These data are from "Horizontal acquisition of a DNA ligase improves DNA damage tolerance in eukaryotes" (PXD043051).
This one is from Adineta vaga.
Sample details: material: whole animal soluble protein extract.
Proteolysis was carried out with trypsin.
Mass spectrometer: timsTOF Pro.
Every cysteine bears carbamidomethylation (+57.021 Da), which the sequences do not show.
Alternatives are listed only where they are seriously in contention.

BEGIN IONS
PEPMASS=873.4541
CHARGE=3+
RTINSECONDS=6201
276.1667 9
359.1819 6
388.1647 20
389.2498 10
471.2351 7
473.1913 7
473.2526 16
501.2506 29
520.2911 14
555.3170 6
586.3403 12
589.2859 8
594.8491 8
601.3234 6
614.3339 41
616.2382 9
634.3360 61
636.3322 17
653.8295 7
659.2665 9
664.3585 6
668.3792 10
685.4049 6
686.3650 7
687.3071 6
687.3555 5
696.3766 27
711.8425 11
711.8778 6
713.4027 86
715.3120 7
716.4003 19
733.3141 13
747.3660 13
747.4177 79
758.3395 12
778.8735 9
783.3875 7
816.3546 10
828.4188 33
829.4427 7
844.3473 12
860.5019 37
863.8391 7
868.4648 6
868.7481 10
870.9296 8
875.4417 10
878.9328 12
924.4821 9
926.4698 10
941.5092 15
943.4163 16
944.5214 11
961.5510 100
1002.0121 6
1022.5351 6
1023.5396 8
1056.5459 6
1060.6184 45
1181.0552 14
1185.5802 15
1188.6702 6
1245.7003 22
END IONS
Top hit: LCNLLVDIDEW(+15.99)GQVTVLNMLTR
Probability: 99%
Not ruled out: -
Modified residues: oxidation on W11
Chemical formula: C114H188N30O36S2
Mass error: +6.1 ppm
Fragment assignments: 276.17: y2, 388.16: b3, 389.25: y3, 473.19: internal-DIDE, 473.25: a4, 501.25: b4, 520.29: y4, 586.34: a5, 614.33: b5, 634.34: y5, 685.40: a6, 696.38: b6-17, 713.40: b6, 747.42: y6, 828.42: b7, 924.48: b8-17, 941.51: b8, 1056.55: b9, 1185.58: b10